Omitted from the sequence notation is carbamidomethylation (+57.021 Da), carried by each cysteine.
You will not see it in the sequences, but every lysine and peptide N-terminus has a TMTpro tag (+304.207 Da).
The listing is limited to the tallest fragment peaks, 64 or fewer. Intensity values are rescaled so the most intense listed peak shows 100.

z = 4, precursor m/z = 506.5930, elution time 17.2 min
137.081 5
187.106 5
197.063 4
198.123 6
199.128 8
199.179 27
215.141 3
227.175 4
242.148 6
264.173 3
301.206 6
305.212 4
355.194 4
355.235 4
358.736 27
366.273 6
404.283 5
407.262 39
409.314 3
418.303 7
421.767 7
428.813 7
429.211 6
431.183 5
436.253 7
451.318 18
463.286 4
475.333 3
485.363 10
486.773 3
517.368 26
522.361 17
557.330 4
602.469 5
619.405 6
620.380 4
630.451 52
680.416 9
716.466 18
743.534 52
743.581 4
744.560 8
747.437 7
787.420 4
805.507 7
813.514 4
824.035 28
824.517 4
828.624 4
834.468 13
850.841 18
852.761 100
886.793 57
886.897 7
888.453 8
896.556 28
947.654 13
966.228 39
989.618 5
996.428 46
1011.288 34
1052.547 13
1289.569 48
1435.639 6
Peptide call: VLLLLLLQPPPAK [confident, 99%]
Modifications: only the fixed ones
Chemical formula: C86[13C]14H173N17[15N]4O21
Mass error: -1.8 ppm
Intensity explained: 29%
Bond coverage: 9 of 12
Protein's organism: Homo sapiens
Measured neutral mass: 2022.343 Da
Labelled peaks: 305.212 (intact tag), 355.235 (int LLQ), 358.736 (y4 2+), 404.283 (b1), 407.262 (y5 2+), 436.253 (int LQPP), 451.318 (y1), 517.368 (b2), 522.361 (y2), 619.405 (y3), 630.451 (b3), 716.466 (y4), 743.534 (b4), 813.514 (y5)

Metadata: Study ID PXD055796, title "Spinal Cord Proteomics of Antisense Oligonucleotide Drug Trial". The specimen is from Homo sapiens. Conditions of this sample: run type: fraction series; material: spinal cord tissue; extract: high-pH reversed-phase peptide fraction; fraction: 87. Proteins were proteolysed with trypsin. Instrument and fragmentation method: Orbitrap Astral, HCD.